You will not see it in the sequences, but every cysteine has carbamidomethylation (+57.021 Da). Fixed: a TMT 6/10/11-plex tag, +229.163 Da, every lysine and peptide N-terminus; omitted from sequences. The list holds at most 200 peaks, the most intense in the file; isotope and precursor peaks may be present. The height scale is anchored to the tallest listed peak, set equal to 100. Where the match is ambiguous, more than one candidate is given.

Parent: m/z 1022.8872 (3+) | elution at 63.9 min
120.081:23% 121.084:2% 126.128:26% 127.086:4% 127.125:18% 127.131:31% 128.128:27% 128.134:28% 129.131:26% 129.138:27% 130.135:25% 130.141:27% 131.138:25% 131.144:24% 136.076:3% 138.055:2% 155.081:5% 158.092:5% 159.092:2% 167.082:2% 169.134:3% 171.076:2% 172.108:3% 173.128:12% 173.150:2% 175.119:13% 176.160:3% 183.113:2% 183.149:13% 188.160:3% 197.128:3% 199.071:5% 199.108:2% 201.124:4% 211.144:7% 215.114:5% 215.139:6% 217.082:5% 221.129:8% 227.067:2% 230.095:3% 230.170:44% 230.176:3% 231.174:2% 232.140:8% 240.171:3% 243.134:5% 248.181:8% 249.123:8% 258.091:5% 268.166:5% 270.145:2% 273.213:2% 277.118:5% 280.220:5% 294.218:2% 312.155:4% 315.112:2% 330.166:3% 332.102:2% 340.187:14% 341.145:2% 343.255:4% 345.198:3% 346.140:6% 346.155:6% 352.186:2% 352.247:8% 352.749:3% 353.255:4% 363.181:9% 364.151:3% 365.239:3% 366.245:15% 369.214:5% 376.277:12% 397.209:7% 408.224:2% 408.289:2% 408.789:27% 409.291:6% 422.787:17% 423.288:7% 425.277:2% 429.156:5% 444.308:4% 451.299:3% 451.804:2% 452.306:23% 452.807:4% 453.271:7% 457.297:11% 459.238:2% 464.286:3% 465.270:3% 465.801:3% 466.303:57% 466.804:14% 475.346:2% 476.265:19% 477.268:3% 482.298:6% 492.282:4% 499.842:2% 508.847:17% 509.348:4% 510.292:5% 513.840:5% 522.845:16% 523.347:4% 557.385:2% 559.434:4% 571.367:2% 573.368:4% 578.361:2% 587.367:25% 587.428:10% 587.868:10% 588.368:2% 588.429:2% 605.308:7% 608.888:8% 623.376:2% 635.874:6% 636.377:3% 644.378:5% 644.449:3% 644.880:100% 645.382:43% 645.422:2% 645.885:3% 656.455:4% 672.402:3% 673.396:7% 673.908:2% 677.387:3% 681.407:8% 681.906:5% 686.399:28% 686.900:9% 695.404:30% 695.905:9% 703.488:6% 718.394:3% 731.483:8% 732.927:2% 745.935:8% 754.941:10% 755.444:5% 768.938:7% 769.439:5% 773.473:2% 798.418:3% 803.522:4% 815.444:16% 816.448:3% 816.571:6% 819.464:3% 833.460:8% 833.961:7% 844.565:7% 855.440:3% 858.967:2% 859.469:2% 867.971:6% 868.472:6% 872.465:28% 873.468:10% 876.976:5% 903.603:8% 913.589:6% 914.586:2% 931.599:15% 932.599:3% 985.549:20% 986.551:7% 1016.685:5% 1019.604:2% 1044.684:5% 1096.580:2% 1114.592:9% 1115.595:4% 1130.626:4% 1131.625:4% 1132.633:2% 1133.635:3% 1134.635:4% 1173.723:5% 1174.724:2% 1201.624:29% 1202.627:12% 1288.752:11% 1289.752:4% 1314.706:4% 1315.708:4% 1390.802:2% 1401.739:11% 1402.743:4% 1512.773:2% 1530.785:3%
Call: KGSLSIEDTFESISELGPLELMGR
ID confidence: 99%
Mods: only the fixed ones
Formula: C129[13C]8H226N30[15N]2O44S
Calculated mass: 3065.6360 Da
Share of listed intensity explained: 79%
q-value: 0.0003
Protein: Synaptotagmin-12 (Syt12, P97610)
Stretches of unproven order: none
Marked peaks: 175.12 is y1, 232.14 is y2, 363.18 is y3, 476.27 is y4, 605.31 is y5, 718.39 is y6, 815.44 is y7, 408.22 is y7²⁺, 872.47 is y8, 985.55 is y9, 1114.59 is y10, 1201.62 is y11, 1314.71 is y12, 1401.74 is y13, 1530.79 is y14, 587.43 is b1, 294.22 is b1²⁺, 644.45 is b2, 731.48 is b3, 366.25 is b3²⁺, 844.57 is b4, 422.79 is b4²⁺, 931.60 is b5, 466.30 is b5²⁺, 1044.68 is b6, 522.85 is b6²⁺, 1173.72 is b7, 587.37 is b7²⁺, 1288.75 is b8, 644.88 is b8²⁺, 695.40 is b9²⁺, 768.94 is b10²⁺, 833.46 is b11²⁺, 876.98 is b12²⁺, 158.09 is y1-NH3, 215.11 is y2-NH3, 346.16 is y3-NH3, 459.24 is y4-NH3, 798.42 is y7-NH3, 855.44 is y8-NH3, 1096.58 is y10-H2O, 1512.77 is y14-H2O, 913.59 is b5-H2O, 457.30 is b5-H2O²⁺, 513.84 is b6-H2O²⁺, 578.36 is b7-H2O²⁺, 635.87 is b8-H2O²⁺, 686.40 is b9-H2O²⁺, 867.97 is b12-H2O²⁺, 559.43 is a1, 703.49 is a3, 816.57 is a4, 903.60 is a5, 1016.69 is a6, 127.09 is GP-CO internal, 155.08 is GP internal, 173.13 is SL-CO internal, 183.11 is SL-H2O internal, 183.15 is PL-CO internal, 199.07 is DT-H2O internal, 201.12 is SL internal, 211.14 is PL internal, 215.14 is IE-CO internal, 217.08 is DT internal, 221.13 is TF-CO internal, 243.13 is IE internal, 249.12 is TF internal, 268.17 is LGP internal, 277.12 is FE internal, 312.16 is SIE-H2O internal, 330.17 is SIE internal, 340.19 is PLE internal, 346.14 is DTF-H2O internal, 364.15 is DTF internal, 397.21 is ELGP internal, 453.27 is PLEL internal, 120.08 is imm(F), 230.17 is cleaved tag, 126.13 is reporter, 127.13 is reporter, 127.13 is reporter, 128.13 is reporter, 128.13 is reporter, 129.13 is reporter, 129.14 is reporter, 130.14 is reporter, 130.14 is reporter, 131.14 is reporter, 131.14 is reporter, 121.08 is imm(F) isotope, 231.17 is cleaved tag isotope, 423.29 is b4²⁺ isotope, 466.80 is b5²⁺ isotope, 477.27 is y4 isotope, 523.35 is b6²⁺ isotope, 587.87 is b7²⁺ isotope, 588.37 is b7²⁺ 2nd isotope, 588.43 is b1 isotope, 636.38 is b8-H2O²⁺ isotope, 645.38 is b8²⁺ isotope, 645.89 is b8²⁺ 2nd isotope, 686.90 is b9-H2O²⁺ isotope, 695.91 is b9²⁺ isotope, 769.44 is b10²⁺ isotope, 816.45 is y7 isotope, 833.96 is b11²⁺ isotope, 868.47 is b12-H2O²⁺ isotope, 873.47 is y8 isotope, 914.59 is b5-H2O isotope, 932.60 is b5 isotope, 986.55 is y9 isotope, 1115.60 is y10 isotope, 1174.72 is b7 isotope, 1202.63 is y11 isotope, 1289.75 is b8 isotope, 1315.71 is y12 isotope, 1402.74 is y13 isotope

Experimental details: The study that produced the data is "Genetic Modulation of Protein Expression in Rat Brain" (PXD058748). The biological source of the sample is Rattus norvegicus. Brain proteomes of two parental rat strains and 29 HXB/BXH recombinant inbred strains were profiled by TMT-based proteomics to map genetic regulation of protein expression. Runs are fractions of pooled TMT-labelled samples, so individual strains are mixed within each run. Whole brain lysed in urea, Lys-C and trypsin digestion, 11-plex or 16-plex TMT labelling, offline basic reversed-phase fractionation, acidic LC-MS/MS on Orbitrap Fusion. Recorded for this sample: material: whole brain. The protease here was trypsin. Data were collected with HCD fragmentation on Orbitrap Fusion.